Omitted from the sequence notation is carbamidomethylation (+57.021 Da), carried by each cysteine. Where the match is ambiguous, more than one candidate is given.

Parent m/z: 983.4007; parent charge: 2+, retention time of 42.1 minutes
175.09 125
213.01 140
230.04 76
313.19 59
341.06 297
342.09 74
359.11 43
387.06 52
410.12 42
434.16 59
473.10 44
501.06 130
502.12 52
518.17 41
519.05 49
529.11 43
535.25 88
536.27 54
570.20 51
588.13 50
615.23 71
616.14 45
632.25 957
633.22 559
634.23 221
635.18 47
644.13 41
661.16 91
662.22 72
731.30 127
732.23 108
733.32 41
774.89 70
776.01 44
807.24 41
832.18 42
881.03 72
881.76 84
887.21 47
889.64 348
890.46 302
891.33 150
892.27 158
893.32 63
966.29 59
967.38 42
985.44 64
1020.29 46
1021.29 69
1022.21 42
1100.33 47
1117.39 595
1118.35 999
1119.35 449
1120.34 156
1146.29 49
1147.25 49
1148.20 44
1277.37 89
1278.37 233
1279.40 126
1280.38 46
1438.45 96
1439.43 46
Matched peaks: y(1)+ at 175.09, y(3)+ at 434.16, y(4)+ at 535.25, y(5)+ at 632.25, y(6)+ at 731.30, y(7)+ at 891.33, y(8)+ at 1020.29, y(9)+ at 1117.39, y(10)+ at 1277.37, y(14)++ at 889.64, b(5)+ at 529.11, y(4)-NH3+ at 518.17, y(5)-NH3+ at 615.23, y(9)-NH3+ at 1100.33, b(7)-NH3+ at 832.18, a(5)+ at 501.06, a(6)+ at 661.16
Call: TSPDQCCPECVPTCVR - 0.99
Modifications: only the fixed ones; Formula: C76H124N24O29S4; Precursor error: +1.0 ppm; Cleavages seen: 11 of 15; Protein match: CTCK domain-containing protein (A0A913YBE3); Position in protein: 360-375; Observed mass: 1964.787 Da

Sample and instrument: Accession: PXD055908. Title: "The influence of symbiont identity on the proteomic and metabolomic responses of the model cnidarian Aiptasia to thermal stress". Biological source: Exaiptasia diaphana. Sample details: material: host tissue fraction (symbionts removed). The digestion used trypsin. Spectra were acquired by HCD fragmentation; the instrument was Orbitrap Fusion Lumos. Low-resolution MS/MS; allow 0.5 m/z on fragment masses.